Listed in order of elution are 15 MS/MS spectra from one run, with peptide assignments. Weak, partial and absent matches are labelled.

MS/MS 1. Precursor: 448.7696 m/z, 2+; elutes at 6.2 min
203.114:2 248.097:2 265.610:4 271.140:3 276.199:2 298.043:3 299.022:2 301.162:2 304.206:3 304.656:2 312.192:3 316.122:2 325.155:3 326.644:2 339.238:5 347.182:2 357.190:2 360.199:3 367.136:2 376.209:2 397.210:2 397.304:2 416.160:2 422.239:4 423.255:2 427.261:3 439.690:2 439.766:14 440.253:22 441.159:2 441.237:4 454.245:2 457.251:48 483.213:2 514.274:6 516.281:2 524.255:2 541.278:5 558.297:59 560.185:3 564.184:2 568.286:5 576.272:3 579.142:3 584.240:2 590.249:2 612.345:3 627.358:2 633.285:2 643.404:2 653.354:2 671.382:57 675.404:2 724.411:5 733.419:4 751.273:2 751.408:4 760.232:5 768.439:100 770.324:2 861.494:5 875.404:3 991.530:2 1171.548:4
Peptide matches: {"KPITPGQR": "very high, 99%"}
Chemical formula: C39H69N13O11
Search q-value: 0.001
From protein: Large ribosomal subunit protein uL2 (rplB, A5FMZ7)
Stretches of unproven order: G6-R8
Fragment matches: 271.14: y5-NH3^2, 312.19: int. PIT, 339.24: b3, 360.20: y3, 376.21: y7-NH3^2, 423.26: b4-NH3, 439.77: p-H2O^2, 440.25: p-NH3^2, 457.25: y4, 541.28: y5-NH3, 558.30: y5, 671.38: y6, 751.41: y7-NH3, 768.44: y7

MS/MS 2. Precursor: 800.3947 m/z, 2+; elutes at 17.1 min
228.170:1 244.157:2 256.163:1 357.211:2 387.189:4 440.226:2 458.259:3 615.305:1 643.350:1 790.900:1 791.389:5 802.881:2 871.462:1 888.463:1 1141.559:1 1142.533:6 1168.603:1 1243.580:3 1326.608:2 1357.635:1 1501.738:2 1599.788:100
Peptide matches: {"VKETPSLDDAGN(deam)QPK": "low, 45%", "VKETPSLDDAGNQ(deam)PK": "very low, 30%", "something else": "very low, 25%"}
The fragments leave the site open.
Fragment matches (first sequence): 228.17: b2, 357.21: b3, 458.26: b4, 615.31: y6, 791.39: p-H2O^2, 1142.53: y11, 1243.58: y12, 1599.79: p

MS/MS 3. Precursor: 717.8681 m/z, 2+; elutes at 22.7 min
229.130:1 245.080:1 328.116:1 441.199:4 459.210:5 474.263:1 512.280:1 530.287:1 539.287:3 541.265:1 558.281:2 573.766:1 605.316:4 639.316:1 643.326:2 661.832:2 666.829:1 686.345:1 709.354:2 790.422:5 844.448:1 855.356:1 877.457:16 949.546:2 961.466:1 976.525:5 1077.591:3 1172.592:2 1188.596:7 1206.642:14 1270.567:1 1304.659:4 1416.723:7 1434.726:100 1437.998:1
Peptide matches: {"LDETVSK(cam)MEAVR": "moderate, 75%", "something else": "very low, 25%"}
Fragment matches: 441.20: b4-H2O, 459.21: b4, 474.26: y4, 530.29: y9-H2O^2, 539.29: y9^2, 558.28: b5, 605.32: y5, 709.35: p-NH3^2, 790.42: y6, 877.46: y7, 961.47: b8, 976.53: y8, 1077.59: y9, 1188.60: y10-H2O, 1434.73: p

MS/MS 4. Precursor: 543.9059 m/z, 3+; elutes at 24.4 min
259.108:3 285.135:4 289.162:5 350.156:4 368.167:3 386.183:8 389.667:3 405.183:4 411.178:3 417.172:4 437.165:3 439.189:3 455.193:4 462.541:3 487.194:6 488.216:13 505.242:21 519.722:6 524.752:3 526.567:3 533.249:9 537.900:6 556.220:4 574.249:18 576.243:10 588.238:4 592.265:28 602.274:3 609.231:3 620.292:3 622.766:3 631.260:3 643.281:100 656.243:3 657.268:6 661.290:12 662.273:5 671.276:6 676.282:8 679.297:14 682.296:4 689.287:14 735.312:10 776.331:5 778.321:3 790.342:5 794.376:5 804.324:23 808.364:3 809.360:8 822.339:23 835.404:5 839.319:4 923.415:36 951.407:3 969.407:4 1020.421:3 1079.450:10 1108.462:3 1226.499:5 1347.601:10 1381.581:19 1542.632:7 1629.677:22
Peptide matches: {"FTHFSDSFS(-h2o)SSENR": "high, 85%", "something else": "very low, 15%"}
Chemical formula: C71H96N20O25
Stretches of unproven order: F1-T2, S11-E12, N13-R14
Fragment matches: 285.14: int. HF, 289.16: y2, 368.17: b3-H2O, 386.18: b3, 437.17: int. FSDS, 439.19: y8-H2O^2, 487.19: int. HFSD, 488.22: y4-NH3, 505.24: y4, 519.72: b9^2, 533.25: b4, 537.90: p-H2O^3, 574.25: y5-H2O, 592.27: y5, 602.27: b5-H2O, 620.29: b5, 622.77: y11^2, 643.28: y6-H2O, 661.29: y6, 662.27: b12-H2O^2, 671.28: b12^2, 682.30: y12-H2O^2, 735.31: b6, 790.34: y7-H2O, 804.32: b7-H2O, 808.36: y7, 822.34: b7, 951.41: b8-H2O, 969.41: b8, 1020.42: b9-H2O, 1079.45: y10-H2O, 1226.50: y11-H2O, 1381.58: y12

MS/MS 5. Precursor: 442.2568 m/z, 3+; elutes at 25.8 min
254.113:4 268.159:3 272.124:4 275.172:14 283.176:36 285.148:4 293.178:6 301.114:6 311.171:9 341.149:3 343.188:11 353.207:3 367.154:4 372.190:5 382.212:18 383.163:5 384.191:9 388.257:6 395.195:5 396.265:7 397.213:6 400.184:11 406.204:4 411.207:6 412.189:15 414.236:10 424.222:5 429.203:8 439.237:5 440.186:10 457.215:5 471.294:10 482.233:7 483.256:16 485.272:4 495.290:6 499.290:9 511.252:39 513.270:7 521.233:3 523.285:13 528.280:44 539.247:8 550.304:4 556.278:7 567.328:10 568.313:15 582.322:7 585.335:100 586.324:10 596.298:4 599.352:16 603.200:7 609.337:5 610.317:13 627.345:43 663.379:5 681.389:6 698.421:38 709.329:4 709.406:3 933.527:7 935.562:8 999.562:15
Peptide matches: {"VKDANVINT(-h2o)IAGK": "high, 90%"}
Chemical formula: C58H101N17O18
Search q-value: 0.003
Stretches of unproven order: V1-A4, A11-K13
Fragment matches: 275.17: y3, 301.11: int. DAN, 311.17: int. INT(-h2o), 382.21: int. NT(-h2o)IA, 388.26: y4, 397.21: b4-NH3, 400.18: int. DANV, 414.24: b4, 471.29: y5, 511.25: b5-NH3, 528.28: b5, 567.33: y6-H2O, 568.31: y6-NH3, 585.34: y6, 599.35: a6, 609.34: b6-H2O, 610.32: b6-NH3, 627.35: b6, 681.39: y7-NH3, 698.42: y7

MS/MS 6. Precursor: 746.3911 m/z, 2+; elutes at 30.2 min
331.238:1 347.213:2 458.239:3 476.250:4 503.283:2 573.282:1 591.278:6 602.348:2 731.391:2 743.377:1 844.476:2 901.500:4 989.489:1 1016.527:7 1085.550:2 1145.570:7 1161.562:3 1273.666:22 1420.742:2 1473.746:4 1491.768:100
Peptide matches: {"AFKEN(deam)GIEVGDIAK": "very high, 99%"}
Chemical formula: C66H106N16O23
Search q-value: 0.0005
From protein: Glycine dehydrogenase (decarboxylating) (gcvP, A5FMT0)
Stretches of unproven order: G10-D11, I12-K14
Fragment matches: 331.24: y3, 347.21: b3, 458.24: b4-H2O, 476.25: b4, 503.28: y5, 573.28: y11^2, 591.28: b5, 602.35: y6, 731.39: y7, 743.38: b7-H2O, 844.48: y8, 901.50: y9, 989.49: b9, 1016.53: y10, 1145.57: y11, 1161.56: b11, 1273.67: y12, 1420.74: y13, 1491.77: p

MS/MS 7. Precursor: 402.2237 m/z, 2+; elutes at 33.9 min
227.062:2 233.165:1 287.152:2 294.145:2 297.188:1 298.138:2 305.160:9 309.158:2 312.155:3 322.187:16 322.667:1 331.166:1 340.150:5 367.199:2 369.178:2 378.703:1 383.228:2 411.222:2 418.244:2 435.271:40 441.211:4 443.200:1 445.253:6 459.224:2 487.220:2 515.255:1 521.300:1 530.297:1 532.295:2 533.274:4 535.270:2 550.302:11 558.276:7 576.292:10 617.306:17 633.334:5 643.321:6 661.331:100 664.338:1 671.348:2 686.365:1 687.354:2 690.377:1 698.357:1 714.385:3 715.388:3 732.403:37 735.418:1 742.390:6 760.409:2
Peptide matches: {"GIDT(-h2o)LFR": "low, 50%", "GID(-h2o)TLFR": "very low, 35%", "something else": "very low, 15%"}
The fragments leave the site open.
Fragment matches (first sequence): 294.15: int. IDT(-h2o)-H2O, 305.16: y2-NH3, 312.16: int. IDT(-h2o), 322.19: y2, 369.18: b4, 418.24: y3-NH3, 435.27: y3, 459.22: int. DT(-h2o)LF, 633.33: y5

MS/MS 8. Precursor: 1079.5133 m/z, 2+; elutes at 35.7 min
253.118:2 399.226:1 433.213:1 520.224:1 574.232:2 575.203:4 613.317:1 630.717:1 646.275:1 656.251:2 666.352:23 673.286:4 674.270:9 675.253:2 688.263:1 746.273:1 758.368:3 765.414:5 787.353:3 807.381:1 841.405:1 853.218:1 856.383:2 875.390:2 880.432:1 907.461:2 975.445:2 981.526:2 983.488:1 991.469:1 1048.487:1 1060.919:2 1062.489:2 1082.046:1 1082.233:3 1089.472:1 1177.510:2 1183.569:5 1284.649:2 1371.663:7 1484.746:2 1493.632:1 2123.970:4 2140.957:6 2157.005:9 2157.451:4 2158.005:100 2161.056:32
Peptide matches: {"TDADGN(deam)VISTTTTDVPTSFSK": "moderate, 80%", "something else": "very low, 20%"}
Fragment matches: 433.21: int. PTSF, 575.20: b6, 646.28: a7, 656.25: b7-H2O, 666.35: y6, 674.27: b7, 765.41: y7, 787.35: b8, 841.41: y16-NH3^2, 856.38: b9-H2O, 880.43: y8, 975.45: b10, 1177.51: b12, 1183.57: y11, 1284.65: y12, 1371.66: y13, 1484.75: y14, 2158.01: p

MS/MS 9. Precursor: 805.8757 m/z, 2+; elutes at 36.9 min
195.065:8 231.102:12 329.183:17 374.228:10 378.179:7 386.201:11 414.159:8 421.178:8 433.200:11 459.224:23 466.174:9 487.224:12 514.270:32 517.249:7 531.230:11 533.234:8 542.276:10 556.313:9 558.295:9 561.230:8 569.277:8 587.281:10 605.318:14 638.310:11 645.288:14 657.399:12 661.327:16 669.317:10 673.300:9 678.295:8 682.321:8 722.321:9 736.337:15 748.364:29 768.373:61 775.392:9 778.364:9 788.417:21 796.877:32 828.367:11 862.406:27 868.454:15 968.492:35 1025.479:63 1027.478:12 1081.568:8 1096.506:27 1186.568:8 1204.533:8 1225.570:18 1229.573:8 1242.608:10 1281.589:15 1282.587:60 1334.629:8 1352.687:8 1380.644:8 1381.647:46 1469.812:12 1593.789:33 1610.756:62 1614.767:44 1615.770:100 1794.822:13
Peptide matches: {"TQVGQ(deam)AYNSFYGFK": "very high, 99%"}
Chemical formula: C75H103N17O23
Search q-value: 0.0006
From protein: TonB-linked outer membrane protein, SusC/RagA family (SAMN05444388_101374, A0A1M5GE35)
Stretches of unproven order: T1-Q2, Y11-K14
Fragment matches: 329.18: b3, 386.20: b4, 514.27: y4, 661.33: y5, 682.32: y12-H2O^2, 748.36: y6, 796.88: p-H2O^2, 862.41: y7, 1025.48: y8, 1096.51: y9, 1225.57: y10, 1282.59: y11, 1381.65: y12, 1610.76: p

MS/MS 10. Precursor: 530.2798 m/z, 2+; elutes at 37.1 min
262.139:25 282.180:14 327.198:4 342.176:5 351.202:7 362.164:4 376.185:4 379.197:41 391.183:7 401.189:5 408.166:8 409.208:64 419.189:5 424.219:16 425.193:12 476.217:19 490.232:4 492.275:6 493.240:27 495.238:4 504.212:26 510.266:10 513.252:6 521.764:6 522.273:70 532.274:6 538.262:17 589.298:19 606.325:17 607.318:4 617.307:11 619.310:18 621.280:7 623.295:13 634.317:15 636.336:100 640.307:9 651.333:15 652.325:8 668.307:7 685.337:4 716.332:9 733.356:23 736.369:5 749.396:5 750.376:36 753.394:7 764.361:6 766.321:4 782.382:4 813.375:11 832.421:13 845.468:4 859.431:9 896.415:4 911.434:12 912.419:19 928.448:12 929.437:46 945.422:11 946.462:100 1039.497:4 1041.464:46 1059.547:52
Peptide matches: {"LNVN(-nh3)NLFDK": "low, 45%", "LN(-nh3)VNNLFDK": "very low, 15%", "LNVNN(-nh3)LFDK": "very low, 10%", "something else": "very low, 30%"}
The fragments leave the site open.
Fragment matches (first sequence): 262.14: y2, 376.19: int. LFD, 409.21: y3, 424.22: b4, 490.23: int. NLFD, 510.27: a5, 521.76: p-NH3^2, 538.26: b5, 619.31: y5-NH3, 634.32: b6-NH3, 636.34: y5, 716.33: y6-NH3, 733.36: y6, 832.42: y7, 896.42: b8-NH3, 928.45: y8-H2O, 929.44: y8-NH3, 946.46: y8, 1059.55: p

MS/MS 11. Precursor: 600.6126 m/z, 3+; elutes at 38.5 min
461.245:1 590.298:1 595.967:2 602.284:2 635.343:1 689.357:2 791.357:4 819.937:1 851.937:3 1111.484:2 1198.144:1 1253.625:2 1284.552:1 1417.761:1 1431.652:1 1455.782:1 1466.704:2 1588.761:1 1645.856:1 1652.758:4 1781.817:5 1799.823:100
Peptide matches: {"FADVNNIGLEVETNAR plus a calcium ion in place of two protons (+37.947 Da), site not determined": "low, 40%", "something else": "low, 60%"}
Fragment matches: 461.25: y4, 590.30: y5, 689.36: y6, 791.36: y14^2, 1111.48: b10, 1466.70: y13, 1652.76: y15, 1799.82: p

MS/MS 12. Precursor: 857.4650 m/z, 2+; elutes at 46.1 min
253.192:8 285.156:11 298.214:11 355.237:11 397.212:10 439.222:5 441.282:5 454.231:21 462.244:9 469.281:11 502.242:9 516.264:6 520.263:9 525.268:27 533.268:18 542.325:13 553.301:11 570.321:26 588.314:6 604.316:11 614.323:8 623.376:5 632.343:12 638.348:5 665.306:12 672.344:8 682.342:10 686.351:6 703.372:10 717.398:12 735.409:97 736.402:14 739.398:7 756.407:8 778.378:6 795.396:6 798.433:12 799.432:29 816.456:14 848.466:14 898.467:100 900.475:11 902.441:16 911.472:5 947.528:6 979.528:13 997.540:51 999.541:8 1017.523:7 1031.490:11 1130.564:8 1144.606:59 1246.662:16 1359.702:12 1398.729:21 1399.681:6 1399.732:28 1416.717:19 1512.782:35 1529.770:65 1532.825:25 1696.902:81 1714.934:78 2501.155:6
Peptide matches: {"AIIGNTFVYPIAGYSK": "very high, 99%"}
Chemical formula: C82H124N18O22
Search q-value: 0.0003
From protein: Lipoprotein (SAMN05444388_11834, A0A1M5VLB3)
Stretches of unproven order: A1-I3, Y14-K16
Fragment matches: 285.16: int. IGN, 298.21: b3, 355.24: b4, 397.21: y3, 441.28: a5, 454.23: y4, 469.28: b5, 525.27: y5, 553.30: b6-NH3, 570.32: b6, 614.32: y11-H2O^2, 638.35: y6, 717.40: b7, 735.41: y7, 756.41: y14-H2O^2, 799.43: b8-NH3, 816.46: b8, 848.47: p-H2O^2, 898.47: y8, 979.53: b9, 997.54: y9, 1144.61: y10, 1359.70: y12, 1398.73: y13-H2O, 1399.68: y13-NH3, 1399.73: y13-H2O 13C, 1416.72: y13, 1512.78: y14-NH3

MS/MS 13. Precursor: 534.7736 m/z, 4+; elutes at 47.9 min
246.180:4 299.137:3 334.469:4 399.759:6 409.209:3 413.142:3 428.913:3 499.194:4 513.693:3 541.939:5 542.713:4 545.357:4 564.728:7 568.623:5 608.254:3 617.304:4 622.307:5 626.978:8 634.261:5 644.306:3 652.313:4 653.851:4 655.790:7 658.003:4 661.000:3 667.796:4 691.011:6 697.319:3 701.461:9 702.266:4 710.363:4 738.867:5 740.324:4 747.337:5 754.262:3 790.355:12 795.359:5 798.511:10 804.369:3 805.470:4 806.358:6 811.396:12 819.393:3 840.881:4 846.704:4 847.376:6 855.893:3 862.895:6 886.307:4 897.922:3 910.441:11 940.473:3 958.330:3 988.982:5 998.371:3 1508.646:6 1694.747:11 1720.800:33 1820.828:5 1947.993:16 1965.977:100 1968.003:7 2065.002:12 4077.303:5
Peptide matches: {"AVSGTVSDNAGMPLPGVSVLVK with a calcium ion in place of two protons (+37.947 Da) (unlocalised)": "low, 40%", "something else": "low, 60%"}
Fragment matches: 246.18: y2, 399.76: y8^2, 545.36: y5, 701.46: y7, 798.51: y8, 811.40: y16^2, 1965.98: y20, 2065.00: y21

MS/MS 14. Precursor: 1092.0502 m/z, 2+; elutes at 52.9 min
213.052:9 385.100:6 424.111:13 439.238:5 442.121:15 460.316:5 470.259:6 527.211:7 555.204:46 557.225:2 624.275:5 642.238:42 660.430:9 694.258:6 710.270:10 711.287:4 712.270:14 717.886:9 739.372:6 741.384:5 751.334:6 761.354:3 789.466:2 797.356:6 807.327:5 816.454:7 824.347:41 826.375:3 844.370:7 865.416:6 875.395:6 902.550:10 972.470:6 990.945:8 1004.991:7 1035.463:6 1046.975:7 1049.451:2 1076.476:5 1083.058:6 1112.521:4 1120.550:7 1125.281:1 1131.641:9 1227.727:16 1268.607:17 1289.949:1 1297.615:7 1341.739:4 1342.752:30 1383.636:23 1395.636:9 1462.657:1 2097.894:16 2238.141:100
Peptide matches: {"DN(-nh3)GDGISSINPNNIESLTVLK": "moderate, 70%", "something else": "very low, 30%"}
Fragment matches: 213.05: b2, 385.10: b4, 424.11: b5-H2O, 442.12: b5, 460.32: y4, 527.21: a6, 555.20: b6, 642.24: b7, 660.43: y6, 789.47: y7, 824.35: b9-H2O, 902.55: y8, 1341.74: y12

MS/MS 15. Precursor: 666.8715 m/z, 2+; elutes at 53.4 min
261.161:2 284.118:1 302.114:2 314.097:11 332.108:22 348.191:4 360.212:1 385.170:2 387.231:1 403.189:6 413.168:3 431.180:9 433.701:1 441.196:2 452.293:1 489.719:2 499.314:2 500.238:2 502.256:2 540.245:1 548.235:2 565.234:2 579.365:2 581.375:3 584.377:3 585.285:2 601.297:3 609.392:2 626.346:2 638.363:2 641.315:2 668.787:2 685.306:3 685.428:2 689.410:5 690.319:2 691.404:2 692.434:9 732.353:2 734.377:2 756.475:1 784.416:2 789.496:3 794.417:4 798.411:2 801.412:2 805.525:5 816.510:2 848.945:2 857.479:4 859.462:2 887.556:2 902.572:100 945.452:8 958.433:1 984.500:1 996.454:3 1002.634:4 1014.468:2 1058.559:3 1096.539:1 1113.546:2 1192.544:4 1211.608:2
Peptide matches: {"N(deam)SEVPIIFLTAK": "low, 60%", "something else": "low, 40%"}
Fragment matches: 261.16: int. IF, 314.10: b3-H2O, 332.11: b3, 413.17: b4-H2O, 431.18: b4, 584.38: int. PIIFL, 641.32: b6, 685.43: int. PIIFLT, 692.43: y6, 805.53: y7, 902.57: y8

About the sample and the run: The sample analysed here came from Flavobacterium johnsoniae. The digesting enzyme was trypsin. Instrument used: timsTOF Pro.